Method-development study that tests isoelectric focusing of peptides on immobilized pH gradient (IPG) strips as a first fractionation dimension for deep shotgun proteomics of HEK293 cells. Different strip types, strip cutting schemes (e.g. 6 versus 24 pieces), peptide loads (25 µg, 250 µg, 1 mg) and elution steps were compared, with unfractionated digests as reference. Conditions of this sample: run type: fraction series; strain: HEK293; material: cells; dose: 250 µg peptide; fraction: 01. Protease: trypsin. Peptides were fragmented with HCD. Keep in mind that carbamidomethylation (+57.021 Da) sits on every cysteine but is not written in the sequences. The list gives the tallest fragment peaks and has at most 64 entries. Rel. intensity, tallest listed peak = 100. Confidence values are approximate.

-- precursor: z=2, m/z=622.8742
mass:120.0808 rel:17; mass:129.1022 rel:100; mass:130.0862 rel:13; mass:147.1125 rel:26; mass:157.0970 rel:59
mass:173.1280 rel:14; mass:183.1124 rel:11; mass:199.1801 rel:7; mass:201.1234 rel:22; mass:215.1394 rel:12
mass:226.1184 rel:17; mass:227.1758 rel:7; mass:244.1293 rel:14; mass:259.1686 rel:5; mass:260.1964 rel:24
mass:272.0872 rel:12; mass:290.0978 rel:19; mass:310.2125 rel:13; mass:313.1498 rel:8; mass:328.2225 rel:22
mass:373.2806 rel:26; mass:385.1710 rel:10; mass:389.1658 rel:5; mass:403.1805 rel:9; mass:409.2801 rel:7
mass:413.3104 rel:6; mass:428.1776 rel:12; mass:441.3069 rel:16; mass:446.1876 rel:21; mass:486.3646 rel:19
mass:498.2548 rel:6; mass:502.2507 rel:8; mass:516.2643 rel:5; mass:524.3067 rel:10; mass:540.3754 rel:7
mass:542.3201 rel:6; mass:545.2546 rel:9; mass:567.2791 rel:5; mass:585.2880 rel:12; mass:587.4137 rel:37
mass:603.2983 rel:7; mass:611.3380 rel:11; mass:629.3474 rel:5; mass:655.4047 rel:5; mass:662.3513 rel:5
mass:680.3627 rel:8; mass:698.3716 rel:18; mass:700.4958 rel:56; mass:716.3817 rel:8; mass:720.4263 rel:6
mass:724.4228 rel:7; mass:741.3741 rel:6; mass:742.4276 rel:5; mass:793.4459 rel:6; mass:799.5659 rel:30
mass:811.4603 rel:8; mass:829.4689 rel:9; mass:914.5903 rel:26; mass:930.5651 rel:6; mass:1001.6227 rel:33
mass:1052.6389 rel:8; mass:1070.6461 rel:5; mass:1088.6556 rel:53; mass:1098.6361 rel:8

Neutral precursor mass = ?
1243.734 Da, where the mass equals 2 times (m/z − 1.00728).

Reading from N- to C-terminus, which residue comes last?
K, that is, lysine.

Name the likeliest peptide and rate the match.
1. (carb)-LSSDVLTLLIK [99%]

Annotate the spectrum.
147.1125 y1 | 260.1964 y2 | 373.2806 y3 | 486.3646 y4 | 587.4137 y5 | 700.4958 y6 | 799.5659 y7 | 914.5903 y8 | 1001.6227 y9 | 1088.6556 y10 | 157.0970 b1 | 244.1293 b2 | 446.1876 b4 | 545.2546 b5 | 1098.6361 b10 | 130.0862 y1-NH3 | 1070.6461 y10-H2O | 226.1184 b2-H2O | 313.1498 b3-H2O | 428.1776 b4-H2O | 741.3741 b7-H2O | 129.1022 a1 | 199.1801 int. LL-CO | 215.1394 int. LT | 227.1758 int. LL | 272.0872 int. SSD-H2O | 290.0978 int. SSD | 310.2125 int. LTL-H2O | 328.2225 int. LTL | 389.1658 int. SSDV | 441.3069 int. LTLL